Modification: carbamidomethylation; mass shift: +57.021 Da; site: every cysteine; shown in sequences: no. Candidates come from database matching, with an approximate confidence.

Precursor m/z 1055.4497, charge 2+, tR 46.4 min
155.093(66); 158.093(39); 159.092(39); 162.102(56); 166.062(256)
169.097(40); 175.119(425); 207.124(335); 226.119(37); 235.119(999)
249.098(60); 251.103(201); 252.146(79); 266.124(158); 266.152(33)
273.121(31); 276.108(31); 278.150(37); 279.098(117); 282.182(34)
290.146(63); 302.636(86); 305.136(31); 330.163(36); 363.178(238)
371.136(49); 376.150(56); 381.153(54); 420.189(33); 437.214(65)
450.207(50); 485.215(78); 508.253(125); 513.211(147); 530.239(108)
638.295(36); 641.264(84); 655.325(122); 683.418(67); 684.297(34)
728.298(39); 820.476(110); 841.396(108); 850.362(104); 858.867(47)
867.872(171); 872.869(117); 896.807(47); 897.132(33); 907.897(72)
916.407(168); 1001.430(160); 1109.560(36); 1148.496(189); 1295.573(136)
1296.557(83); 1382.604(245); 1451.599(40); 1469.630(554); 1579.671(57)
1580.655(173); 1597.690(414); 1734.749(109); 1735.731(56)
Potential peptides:
1. DYPHQSSFFCWFAFDR	0.99
Modified residues: only the fixed ones | Formula: C100H124N24O26S | Monoisotopic mass: 2108.8839 Da | Bond coverage: 14 of 15 | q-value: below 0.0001 | Measured neutral mass: 2108.885 Da
Assigned peaks: 175.119 [y1]; 290.146 [y2]; 437.214 [y3]; 508.253 [y4]; 655.325 [y5]; 841.396 [y6]; 1001.430 [y7]; 1148.496 [y8]; 1295.573 [y9]; 1382.604 [y10]; 1469.630 [y11]; 1597.690 [y12]; 1734.749 [y13]; 867.872 [y13++]; 916.407 [y14++]; 279.098 [b2]; 376.150 [b3]; 513.211 [b4]; 641.264 [b5]; 728.298 [b6]; 158.093 [y1-NH3]; 273.121 [y2-NH3]; 420.189 [y3-NH3]; 638.295 [y5-NH3]; 1579.671 [y12-H2O]; 1580.655 [y12-NH3]; 858.867 [y13-H2O++]; 907.897 [y14-NH3++]; 251.103 [a2]; 485.215 [a4]; 207.124 [internal PH-CO]; 235.119 [internal PH]; 266.124 [internal HQ]; 363.178 [internal PHQ]; 450.207 [internal PHQS]; 159.092 [imm. W]

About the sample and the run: Sample origin: Echinococcus multilocularis. The sample: material: metacestode vesicle tissue; method: nanoLC C18, Q Exactive, data-dependent label-free. Digest: trypsin. Frag. method: HCD.